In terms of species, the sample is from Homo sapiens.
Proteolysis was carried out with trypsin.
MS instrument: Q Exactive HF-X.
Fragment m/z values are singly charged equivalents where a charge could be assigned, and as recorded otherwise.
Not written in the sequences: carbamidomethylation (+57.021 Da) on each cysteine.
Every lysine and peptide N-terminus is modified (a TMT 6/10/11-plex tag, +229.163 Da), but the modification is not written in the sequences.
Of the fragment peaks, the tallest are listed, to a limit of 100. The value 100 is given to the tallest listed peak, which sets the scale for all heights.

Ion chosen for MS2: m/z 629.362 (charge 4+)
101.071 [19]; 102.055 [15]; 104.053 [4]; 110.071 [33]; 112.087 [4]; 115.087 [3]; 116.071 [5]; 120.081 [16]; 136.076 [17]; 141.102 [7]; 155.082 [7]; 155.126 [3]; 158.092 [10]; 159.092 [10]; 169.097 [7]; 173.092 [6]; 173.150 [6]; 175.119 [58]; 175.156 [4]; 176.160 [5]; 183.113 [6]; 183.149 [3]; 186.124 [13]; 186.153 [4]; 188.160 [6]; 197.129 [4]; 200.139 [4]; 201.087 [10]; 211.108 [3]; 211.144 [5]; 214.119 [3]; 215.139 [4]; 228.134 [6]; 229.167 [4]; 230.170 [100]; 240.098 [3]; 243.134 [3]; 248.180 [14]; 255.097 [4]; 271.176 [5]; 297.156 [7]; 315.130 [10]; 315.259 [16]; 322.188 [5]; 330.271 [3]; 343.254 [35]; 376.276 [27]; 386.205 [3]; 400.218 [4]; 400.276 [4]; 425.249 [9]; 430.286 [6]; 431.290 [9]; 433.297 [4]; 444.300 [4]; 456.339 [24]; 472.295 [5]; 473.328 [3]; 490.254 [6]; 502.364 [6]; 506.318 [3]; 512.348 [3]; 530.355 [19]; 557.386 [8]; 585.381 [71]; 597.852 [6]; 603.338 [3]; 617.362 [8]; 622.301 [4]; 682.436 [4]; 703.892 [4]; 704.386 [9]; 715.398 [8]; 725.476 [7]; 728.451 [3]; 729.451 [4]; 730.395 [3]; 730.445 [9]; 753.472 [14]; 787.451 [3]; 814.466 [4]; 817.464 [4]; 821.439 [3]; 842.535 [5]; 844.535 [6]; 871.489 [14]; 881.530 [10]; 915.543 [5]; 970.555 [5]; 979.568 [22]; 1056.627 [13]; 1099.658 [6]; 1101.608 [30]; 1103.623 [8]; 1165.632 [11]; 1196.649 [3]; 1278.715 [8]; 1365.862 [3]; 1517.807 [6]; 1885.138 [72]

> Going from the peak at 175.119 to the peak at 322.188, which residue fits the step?
The two peaks differ by 147.069; this matches phenylalanine (F), residue mass 147.068.

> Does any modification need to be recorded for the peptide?
None to report.

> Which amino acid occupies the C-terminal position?
R (arginine).

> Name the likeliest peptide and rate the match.
- LLEPAQVQQLADKYHFR (prob. 99%)

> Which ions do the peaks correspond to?
m/z 175.12: y1
m/z 322.19: y2
m/z 979.57: y5
m/z 1165.63: y7
m/z 1278.72: y8
m/z 703.89: y9 2+
m/z 343.25: b1
m/z 456.34: b2
m/z 585.38: b3
m/z 682.44: b4
m/z 753.47: b5
m/z 881.53: b6
m/z 158.09: y1-NH3
m/z 1517.81: y10-NH3
m/z 315.26: a1
m/z 557.39: a3
m/z 725.48: a5
m/z 297.16: internal PAQ
m/z 101.07: immonium Q
m/z 102.06: immonium E
m/z 110.07: immonium H
m/z 112.09: immonium R-NH3
m/z 120.08: immonium F
m/z 136.08: immonium Y
m/z 230.17: tag ion

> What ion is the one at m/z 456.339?
The ion at m/z 456.339 is b2, corresponding to the first 2 residues (LL), charge 1+.

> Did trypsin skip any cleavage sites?
The peptide has 1, after K13.

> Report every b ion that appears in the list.
b1, b2, b3, b4, b5 and b6.

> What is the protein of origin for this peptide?
Xyloside xylosyltransferase 1 (XXYLT1, Q8NBI6), residues 309 to 325.